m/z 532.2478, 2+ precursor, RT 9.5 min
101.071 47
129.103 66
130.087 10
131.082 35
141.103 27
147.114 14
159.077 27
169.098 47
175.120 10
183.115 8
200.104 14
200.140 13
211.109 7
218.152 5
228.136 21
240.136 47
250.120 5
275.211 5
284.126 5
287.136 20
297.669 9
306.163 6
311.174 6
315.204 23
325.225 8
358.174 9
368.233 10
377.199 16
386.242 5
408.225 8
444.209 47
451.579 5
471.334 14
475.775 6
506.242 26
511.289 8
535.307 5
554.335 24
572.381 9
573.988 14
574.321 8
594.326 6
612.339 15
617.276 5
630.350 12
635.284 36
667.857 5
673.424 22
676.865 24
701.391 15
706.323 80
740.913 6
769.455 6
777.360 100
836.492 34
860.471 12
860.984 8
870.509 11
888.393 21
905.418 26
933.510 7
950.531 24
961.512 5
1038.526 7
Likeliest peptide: SAQAAEEAMR (99%)
PTMs: none; Chemical formula: C41H70N14O17S; Calculated monoisotopic mass: 1062.4764 Da; Mass error: +4.4 ppm; Cleavages seen: 8 of 9; From protein: Methyl-accepting chemotaxis protein (C3Y92_13485, A0A4P6HPY8); Precursor neutral mass: 1062.481 Da; Order not fixed by the main ion series: S1-A2
Fragment ions: 101.071 is immonium Q; 131.082 is a2; 159.077 is b2; 175.120 is y1; 287.136 is b3; 306.163 is y2; 358.174 is b4; 377.199 is y3; 444.209 is y8-18(2+); 506.242 is y4; 617.276 is y5-18; 635.284 is y5; 706.323 is y6; 777.360 is y7; 888.393 is y8-17; 905.418 is y8
Probable co-eluting peptide: KLDATTAPAAPAAKPADAQTSKPAAPAK/5 at m/z 532.70, with 147.114 is y1; 218.152 is y2; 315.204 is y3; 386.242 is y4; 554.335 is y6; 630.350 is b6; 701.391 is b7; 870.509 is y9

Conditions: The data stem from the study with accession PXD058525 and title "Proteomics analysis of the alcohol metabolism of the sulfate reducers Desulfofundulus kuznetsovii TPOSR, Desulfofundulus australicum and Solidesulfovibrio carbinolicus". Experimental condition: material: cells; genotype: wild type; treatment: electron donor: ethanol; dose: 20 mM; medium: sulfate basal medium with cobalt and vitamin B12; time: mid-exponential phase. Digested with trypsin. The instrument was Orbitrap Exploris 480, and the fragmentation method was HCD.